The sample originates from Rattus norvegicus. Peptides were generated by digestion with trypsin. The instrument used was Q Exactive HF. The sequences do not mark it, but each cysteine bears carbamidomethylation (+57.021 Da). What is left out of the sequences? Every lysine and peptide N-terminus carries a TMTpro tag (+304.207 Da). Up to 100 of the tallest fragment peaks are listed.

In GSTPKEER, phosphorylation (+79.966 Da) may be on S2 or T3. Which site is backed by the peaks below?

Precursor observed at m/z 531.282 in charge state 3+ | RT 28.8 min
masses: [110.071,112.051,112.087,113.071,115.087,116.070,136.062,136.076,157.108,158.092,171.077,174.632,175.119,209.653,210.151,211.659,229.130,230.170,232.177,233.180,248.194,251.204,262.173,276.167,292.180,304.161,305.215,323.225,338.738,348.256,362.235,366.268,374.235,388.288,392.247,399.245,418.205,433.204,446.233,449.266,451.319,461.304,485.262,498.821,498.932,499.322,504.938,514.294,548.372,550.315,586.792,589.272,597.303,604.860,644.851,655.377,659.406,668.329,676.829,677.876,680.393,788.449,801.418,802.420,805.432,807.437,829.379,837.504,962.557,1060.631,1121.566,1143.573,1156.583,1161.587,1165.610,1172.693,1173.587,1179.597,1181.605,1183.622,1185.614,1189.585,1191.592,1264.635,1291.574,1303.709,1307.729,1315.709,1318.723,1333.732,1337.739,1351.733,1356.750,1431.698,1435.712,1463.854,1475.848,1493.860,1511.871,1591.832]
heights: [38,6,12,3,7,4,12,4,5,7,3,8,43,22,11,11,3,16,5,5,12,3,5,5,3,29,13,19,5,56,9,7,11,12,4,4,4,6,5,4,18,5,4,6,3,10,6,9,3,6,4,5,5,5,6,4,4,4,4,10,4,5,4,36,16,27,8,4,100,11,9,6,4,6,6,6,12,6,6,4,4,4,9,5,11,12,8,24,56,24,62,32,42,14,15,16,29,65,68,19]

T3 accounts for b2 at 449.266 and y6 at 1143.573, which S2 cannot do. The site is T3: GST(+79.97)PKEER.

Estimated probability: 0.98
Assigned peaks: 962.557 [y5] | 175.119 [y1] | 304.161 [y2] | 1591.832 [prec] | 305.215 [tag ion] | 112.087 [imm R-NH3] | 362.235 [b1] | 158.092 [y1-NH3] | 433.204 [y3] | 1143.573 [y6] | 157.108 [y1-H2O] | 449.266 [b2]